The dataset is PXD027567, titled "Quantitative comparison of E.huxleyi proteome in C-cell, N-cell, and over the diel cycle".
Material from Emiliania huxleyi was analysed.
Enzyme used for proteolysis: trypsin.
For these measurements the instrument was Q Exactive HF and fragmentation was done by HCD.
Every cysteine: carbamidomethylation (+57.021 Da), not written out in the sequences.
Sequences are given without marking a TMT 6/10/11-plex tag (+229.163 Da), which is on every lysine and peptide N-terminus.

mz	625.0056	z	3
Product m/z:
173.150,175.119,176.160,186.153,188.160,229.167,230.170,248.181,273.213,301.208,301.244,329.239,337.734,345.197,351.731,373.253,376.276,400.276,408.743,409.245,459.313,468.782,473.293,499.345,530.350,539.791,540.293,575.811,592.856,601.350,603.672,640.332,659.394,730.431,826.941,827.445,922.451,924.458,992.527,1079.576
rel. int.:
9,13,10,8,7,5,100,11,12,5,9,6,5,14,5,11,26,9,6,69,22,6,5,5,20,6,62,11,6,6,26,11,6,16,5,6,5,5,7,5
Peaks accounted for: 376.276: y1 +K | 345.197: b1 +D | 351.731: b2^2 +K | 409.245: b3^2 +D | 1079.576: b5 +FD | 540.293: b5^2 | 575.811: b6^2 +A | 640.332: b7^2 +E | 459.313: y2-CH4SO | 530.350: y3-CH4SO | 659.394: y4-CH4SO | 730.431: y5-CH4SO | 992.527: y7-CH4SO | 603.672: parent-CH4SO^3 | 230.170: tag ion
Ranked matches:
1. DKDFDAEAM(ox)K	confident
PTMs: oxidation on M9; Intensity explained: 69%; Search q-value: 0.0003; From protein: Uncharacterized protein (EHUX00137_LOCUS47585, R1FRT3); Residues: 97-106; Taxon: Emiliania huxleyi; Observed mass: 1871.995 Da